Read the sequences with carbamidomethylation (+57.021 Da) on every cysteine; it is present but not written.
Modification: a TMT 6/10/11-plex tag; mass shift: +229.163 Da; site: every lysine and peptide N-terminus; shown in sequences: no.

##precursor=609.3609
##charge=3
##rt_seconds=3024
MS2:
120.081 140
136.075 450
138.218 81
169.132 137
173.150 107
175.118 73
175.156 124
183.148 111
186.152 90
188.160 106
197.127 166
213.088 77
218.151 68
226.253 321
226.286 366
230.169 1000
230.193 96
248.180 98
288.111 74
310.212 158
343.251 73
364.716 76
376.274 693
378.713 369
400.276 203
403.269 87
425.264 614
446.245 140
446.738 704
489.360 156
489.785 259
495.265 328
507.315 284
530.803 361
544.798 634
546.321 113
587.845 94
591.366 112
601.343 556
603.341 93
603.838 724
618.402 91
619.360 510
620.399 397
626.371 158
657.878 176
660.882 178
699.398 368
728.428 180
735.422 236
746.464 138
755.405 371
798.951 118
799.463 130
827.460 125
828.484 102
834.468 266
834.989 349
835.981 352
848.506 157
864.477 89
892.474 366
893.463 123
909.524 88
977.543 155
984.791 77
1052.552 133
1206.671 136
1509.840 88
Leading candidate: FKDELDIMK
ID confidence: very strong
PTMs: only the fixed ones | Calculated monoisotopic mass: 1825.0628 Da | Precursor mass error: -1.1 ppm | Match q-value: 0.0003 | Protein match: Trafficking protein particle complex subunit 6B (TRAPPC6B, Q86SZ2) | Stretches of unproven order: F1-D3
Assignments:
mz,ion
230.169,intact tag
603.838,b6(2+)
376.274,y1
425.264,b3(2+)
620.399,y3
507.315,y2
489.785,b4(2+)
735.422,y4
848.506,y5
977.543,y6
120.081,F immonium
1206.671,b6
546.321,b5(2+)

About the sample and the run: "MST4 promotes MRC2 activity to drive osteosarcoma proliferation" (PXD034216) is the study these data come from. Taxon: Homo sapiens. The sample: strain: SaOS-2; material: osteosarcoma cells; tmt mix: MST4 overexpression and empty vector control, three replicates each. Proteins were subjected to digestion with trypsin. Fragmentation was carried out by HCD, with Orbitrap Fusion as the instrument.